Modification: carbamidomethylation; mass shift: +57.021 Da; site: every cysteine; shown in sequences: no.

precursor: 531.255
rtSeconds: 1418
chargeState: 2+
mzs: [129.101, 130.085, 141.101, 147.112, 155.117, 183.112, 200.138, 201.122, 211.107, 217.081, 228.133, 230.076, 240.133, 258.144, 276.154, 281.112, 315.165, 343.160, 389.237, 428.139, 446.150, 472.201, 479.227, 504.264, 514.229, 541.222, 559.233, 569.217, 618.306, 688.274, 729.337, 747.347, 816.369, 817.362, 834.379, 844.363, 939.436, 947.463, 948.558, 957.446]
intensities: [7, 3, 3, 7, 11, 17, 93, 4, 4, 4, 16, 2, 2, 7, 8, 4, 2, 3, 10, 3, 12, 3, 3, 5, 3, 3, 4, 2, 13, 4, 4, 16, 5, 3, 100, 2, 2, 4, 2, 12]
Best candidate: NLSENDLEK
Confidence: 99%
PTMs: none | Monoisotopic mass: 1060.5037 Da | Cleavages seen: 8 of 8 | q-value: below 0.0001 | Protein match: DinB-like domain-containing protein (Fjoh_0486, A5FMQ0) | Position in protein: 132-140 | Species: Flavobacterium johnsoniae | Neutral mass: 1060.495 Da | Residues whose order the peaks leave open: none
Fragment annotation:
m/z 147.112: y1+
m/z 276.154: y2+
m/z 389.237: y3+
m/z 504.264: y4+
m/z 618.306: y5+
m/z 747.347: y6+
m/z 834.379: y7+
m/z 947.463: y8+
m/z 228.133: b2+
m/z 315.165: b3+
m/z 129.101: y1-H2O+
m/z 130.085: y1-NH3+
m/z 258.144: y2-H2O+
m/z 729.337: y6-H2O+
m/z 816.369: y7-H2O+
m/z 211.107: b2-NH3+
m/z 541.222: b5-NH3+
m/z 200.138: a2+
m/z 183.112: internal LS-H2O
m/z 201.122: internal LS
m/z 217.081: internal SE
m/z 230.076: internal ND
m/z 343.160: internal NDL
m/z 446.150: internal SEND
m/z 472.201: internal ENDL

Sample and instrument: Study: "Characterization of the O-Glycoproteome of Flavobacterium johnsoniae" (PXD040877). Origin (species): Flavobacterium johnsoniae UW101. The sample: strain: UW101; material: soluble fraction; extract: SDS-PAGE gel bands, trypsin digest. Proteolytic enzyme: trypsin. Source instrument: Orbitrap Fusion Lumos.